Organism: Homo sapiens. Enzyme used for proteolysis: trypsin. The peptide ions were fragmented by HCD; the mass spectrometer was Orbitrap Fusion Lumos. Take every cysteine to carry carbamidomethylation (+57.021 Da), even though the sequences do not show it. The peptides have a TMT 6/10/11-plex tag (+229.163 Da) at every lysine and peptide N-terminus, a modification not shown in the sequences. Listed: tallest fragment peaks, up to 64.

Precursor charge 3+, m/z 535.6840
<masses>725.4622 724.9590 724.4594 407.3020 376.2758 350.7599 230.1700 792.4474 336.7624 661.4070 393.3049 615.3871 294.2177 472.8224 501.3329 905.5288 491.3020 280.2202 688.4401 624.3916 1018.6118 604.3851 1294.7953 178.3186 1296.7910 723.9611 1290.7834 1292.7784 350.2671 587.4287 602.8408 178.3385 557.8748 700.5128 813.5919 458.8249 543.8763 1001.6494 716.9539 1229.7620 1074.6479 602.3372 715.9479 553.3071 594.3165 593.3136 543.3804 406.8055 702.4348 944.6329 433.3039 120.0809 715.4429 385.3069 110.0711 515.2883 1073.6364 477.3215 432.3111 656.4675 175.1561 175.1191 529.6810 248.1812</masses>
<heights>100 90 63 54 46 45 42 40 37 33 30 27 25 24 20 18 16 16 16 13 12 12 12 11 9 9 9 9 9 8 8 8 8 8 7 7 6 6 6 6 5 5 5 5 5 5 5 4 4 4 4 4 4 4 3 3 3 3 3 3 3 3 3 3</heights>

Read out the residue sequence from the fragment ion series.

Precursor (3+) at m/z 535.6840: neutral mass 1604.030 Da.

y-ion ladder, read starting at the C-terminus, from H2O plus a proton (19.018):
y1 376.2758: +357.2580 = K(+229.16)
y2 491.3020: +115.0262 = D
y3 604.3851: +113.0831 = L/I
y4 661.4070: +57.0219 = G
y5 792.4474: +131.0404 = M
y6 905.5288: +113.0814 = L/I
y7 1018.6118: +113.0830 = L/I
Whole peptide (MH+) minus the last y ion: 586.43 = K(+229.16) with the terminal +229.16

We read the b series from the N-terminus, starting from a proton (1.007):
b1 587.4287: +586.4214 = K(+229.16) with the terminal +229.16
b2 700.5128: +113.0841 = L/I
b3 813.5919: +113.0791 = L/I
b4 944.6329: +131.0410 = M
b5 1001.6494: +57.0165 = G
b7 1229.7620: +228.1126 = a gap consistent with D + L/I, or E + V, or M + P
Step from the final b ion to the whole peptide (MH+ - H2O): 357.26 = K(+229.16)

The sequence assigned to this spectrum is KIIMGLDK, and its computed mass is 1604.030 Da. The masses do not tell L from I, so that choice is not read from the ladders.

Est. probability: 99%
Ion assignments:
| m/z | ion |
|---|---|
| 407.3020 | b3 2+ |
| 376.2758 | y1 |
| 350.7599 | b2 2+ |
| 230.1700 | cleaved tag |
| 792.4474 | y5 |
| 661.4070 | y4 |
| 615.3871 | b7 2+ |
| 294.2177 | b1 2+ |
| 472.8224 | b4 2+ |
| 501.3329 | b5 2+ |
| 905.5288 | y6 |
| 491.3020 | y2 |
| 1018.6118 | y7 |
| 604.3851 | y3 |
| 587.4287 | b1 |
| 557.8748 | b6 2+ |
| 700.5128 | b2 |
| 813.5919 | b3 |
| 1001.6494 | b5 |
| 1229.7620 | b7 |
| 944.6329 | b4 |
| 529.6810 | p-H2O 3+ |